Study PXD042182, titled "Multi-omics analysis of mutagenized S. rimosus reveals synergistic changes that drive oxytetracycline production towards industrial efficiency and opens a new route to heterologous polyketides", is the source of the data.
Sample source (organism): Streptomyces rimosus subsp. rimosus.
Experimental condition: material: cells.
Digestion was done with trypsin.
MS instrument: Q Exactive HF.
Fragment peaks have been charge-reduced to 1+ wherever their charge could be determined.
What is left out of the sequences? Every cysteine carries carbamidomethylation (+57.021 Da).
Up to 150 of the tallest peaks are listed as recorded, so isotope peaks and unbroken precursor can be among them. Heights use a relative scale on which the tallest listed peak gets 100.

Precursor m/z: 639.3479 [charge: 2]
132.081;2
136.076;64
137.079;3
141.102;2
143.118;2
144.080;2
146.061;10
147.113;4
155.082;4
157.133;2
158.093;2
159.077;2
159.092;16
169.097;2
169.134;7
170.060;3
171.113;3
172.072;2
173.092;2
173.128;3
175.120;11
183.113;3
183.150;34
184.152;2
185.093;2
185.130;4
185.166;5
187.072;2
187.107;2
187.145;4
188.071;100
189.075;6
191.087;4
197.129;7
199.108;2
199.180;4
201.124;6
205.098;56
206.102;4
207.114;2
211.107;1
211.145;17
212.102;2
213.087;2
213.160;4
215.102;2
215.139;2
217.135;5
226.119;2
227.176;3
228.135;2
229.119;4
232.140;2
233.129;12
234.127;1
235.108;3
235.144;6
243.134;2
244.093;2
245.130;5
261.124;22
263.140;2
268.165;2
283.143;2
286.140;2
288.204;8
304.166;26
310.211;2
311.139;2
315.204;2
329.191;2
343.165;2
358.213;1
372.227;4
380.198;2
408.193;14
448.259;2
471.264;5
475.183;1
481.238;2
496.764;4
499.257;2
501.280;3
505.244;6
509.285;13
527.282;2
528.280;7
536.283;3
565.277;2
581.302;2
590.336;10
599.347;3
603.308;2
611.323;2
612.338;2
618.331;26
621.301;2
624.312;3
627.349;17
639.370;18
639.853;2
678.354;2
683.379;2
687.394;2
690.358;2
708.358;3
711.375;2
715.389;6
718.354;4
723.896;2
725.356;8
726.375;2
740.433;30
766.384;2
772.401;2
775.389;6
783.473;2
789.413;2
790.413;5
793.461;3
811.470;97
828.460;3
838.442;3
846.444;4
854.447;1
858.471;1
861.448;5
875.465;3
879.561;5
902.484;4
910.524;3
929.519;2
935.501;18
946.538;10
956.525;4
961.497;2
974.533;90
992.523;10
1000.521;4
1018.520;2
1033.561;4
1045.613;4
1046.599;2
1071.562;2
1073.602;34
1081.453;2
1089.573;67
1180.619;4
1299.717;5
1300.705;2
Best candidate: KGVGGEVLAYVW [99%]
Modified residues: none
Explained intensity: 44%
Backbone bonds with an ion: 6 of 11
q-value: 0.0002
Protein's organism: Streptomyces rimosus
Residues whose order the peaks leave open: K1-E6
Fragment ions: 205.098 y1, 304.166 y2, 528.280 b6, 627.349 b7, 740.433 b8, 811.470 b9, 974.533 b10, 1073.602 b11, 861.448 y7-H2O, 169.097 b2-NH3, 268.165 b3-NH3, 793.461 b9-H2O, 956.525 b10-H2O, 783.473 a9, 946.538 a10, 1045.613 a11, 157.133 int. LA-CO, 159.077 int. GE-CO, 185.130 int. LA, 185.166 int. VL-CO, 187.072 int. GE, 201.124 int. EV-CO, 207.114 int. AY-CO, 211.107 int. EV-H2O, 213.160 int. VL, 229.119 int. EV, 235.108 int. AY, 235.144 int. YV-CO, 244.093 int. GGE, 263.140 int. YV, 286.140 int. GEV, 343.165 int. VGGE, 136.076 imm(Y), 159.092 imm(W), 137.079 imm(Y) isotope, 206.102 y1 isotope